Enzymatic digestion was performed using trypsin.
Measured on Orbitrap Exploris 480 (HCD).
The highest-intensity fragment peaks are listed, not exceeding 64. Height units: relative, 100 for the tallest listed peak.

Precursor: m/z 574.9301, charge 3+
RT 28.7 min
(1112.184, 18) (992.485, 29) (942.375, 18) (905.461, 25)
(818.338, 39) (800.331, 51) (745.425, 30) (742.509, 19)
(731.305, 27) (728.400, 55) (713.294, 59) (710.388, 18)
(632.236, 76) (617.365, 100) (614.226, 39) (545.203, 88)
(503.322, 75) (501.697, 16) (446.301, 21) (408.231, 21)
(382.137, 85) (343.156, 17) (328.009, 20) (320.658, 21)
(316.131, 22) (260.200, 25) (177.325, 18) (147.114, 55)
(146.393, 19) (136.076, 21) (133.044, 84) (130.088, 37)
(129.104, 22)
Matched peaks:
147.114	y1
260.200	y2
446.301	y4
503.322	y5
617.365	y6
745.425	y7
905.461	y8
992.485	y9
382.137	b3
545.203	b4
632.236	b5
731.305	b6
818.338	b7
129.104	y1-H2O
130.088	y1-NH3
728.400	y7-NH3
614.226	b5-H2O
713.294	b6-H2O
800.331	b7-H2O
133.044	imm(C(cam))
136.076	imm(Y)
Proposed peptide: DEHYSVSC(+57.02)QNGSVLK (firm, 99%)
Molecular formula: C71H111N21O27S; Calculated monoisotopic mass: 1721.7679 Da; Share of listed intensity explained: 82%; Bonds covered: 11 of 14; Precursor neutral mass: 1721.768 Da; Residues whose order the peaks leave open: D1-H3, S12-V13